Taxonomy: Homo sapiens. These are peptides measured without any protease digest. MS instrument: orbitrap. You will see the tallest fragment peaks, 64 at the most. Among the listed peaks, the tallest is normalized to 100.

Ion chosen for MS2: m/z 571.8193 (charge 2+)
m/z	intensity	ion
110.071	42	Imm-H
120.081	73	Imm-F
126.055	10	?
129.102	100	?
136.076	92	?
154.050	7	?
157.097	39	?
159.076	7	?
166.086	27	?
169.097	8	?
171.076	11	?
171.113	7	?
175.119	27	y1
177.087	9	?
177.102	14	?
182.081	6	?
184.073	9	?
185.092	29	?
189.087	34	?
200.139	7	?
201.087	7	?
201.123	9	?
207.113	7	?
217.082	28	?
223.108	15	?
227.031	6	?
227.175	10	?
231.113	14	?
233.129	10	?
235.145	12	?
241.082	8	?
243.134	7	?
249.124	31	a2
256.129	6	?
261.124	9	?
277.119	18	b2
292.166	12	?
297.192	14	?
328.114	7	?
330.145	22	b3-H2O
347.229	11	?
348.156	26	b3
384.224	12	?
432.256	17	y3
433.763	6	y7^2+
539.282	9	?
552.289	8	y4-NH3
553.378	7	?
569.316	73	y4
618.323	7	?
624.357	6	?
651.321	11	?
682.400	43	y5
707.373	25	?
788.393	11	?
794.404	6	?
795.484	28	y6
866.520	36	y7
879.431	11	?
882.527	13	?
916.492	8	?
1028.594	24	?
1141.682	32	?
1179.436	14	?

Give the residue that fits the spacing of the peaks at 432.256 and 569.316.
Observed difference: 137.060. Matching residue: histidine (H). Residue mass: 137.059.

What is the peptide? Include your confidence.
- EFALIHKER, probability 99%

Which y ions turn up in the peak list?
y1, y3, y4, y5, y6 and y7.

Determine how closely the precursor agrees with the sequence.
Theory gives m/z 571.8195; the error is then -0.3 ppm.

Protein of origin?
Ribose-phosphate pyrophosphokinase 2 (PRPS2, P11908), residues 188 to 196.